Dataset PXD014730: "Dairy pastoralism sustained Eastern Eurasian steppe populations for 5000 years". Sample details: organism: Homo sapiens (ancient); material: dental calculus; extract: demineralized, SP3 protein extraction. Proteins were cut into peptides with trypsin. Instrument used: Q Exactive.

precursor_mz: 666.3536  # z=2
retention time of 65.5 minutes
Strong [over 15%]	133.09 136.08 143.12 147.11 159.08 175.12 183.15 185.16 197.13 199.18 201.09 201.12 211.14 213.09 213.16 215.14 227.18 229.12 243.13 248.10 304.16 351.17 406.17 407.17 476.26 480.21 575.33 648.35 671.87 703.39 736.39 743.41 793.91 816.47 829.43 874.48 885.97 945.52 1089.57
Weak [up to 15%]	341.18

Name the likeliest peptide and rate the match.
{"EIGSQ[Deamidated]IQVPGFR": 0.99}

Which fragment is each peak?
ion	m/z
y1	175.12
y4	476.26
y5	575.33
y6	703.39
y7	816.47
y8	945.52
y10	1089.57
b2	243.13
a2	215.14